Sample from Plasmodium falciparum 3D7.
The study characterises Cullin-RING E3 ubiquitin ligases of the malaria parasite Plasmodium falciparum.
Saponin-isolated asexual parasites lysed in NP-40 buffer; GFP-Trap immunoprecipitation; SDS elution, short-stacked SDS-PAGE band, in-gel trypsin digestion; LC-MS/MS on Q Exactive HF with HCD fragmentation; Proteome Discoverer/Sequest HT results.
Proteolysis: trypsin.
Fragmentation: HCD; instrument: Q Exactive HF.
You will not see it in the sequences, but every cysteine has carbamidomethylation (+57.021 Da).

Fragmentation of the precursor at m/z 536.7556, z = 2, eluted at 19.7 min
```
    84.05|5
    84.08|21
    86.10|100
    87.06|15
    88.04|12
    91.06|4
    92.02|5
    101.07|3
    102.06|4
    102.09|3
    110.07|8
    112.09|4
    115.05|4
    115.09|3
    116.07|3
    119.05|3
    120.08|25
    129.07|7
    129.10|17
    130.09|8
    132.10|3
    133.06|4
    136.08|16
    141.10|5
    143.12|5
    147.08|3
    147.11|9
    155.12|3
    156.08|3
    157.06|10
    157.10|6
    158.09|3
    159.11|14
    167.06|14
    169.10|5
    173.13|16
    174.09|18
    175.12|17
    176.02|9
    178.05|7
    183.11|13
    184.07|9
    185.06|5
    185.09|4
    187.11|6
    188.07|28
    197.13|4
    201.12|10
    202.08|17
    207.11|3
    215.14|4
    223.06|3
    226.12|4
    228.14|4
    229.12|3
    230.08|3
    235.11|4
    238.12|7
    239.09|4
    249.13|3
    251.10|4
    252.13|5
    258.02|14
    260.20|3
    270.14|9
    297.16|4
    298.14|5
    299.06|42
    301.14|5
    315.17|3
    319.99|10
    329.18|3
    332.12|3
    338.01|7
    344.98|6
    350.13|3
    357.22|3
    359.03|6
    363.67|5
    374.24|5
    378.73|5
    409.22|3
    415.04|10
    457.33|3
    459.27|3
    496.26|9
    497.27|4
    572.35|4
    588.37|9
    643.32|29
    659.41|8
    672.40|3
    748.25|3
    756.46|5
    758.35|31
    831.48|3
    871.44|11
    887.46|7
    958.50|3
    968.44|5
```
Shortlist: {"NSIDFSYAR": "99%"}
Modified residues: none
Elemental formula: C47H69N13O16
Error: -1.7 ppm
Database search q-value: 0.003
Source protein: Aminopeptidase N (M1AAP, O96935)
Residues: 481-489
Neutral mass: 1071.497 Da
Peak annotations: 86.10 [Imm-L/I], 758.35 [y6], 643.32 [y5], 120.08 [Imm-F], 174.09 [a2], 175.12 [y1], 202.08 [b2], 136.08 [Imm-Y], 87.06 [a1], 88.04 [Imm-D], 871.44 [y7], 184.07 [b2-H2O], 496.26 [y4], 185.06 [b2-NH3], 298.14 [b3-NH3], 297.16 [b3-H2O], 112.09 [Imm-R-NH3], 315.17 [b3], 158.09 [y1-NH3], 350.13 [int DFS], 409.22 [y3], 332.12 [int DFS-H2O]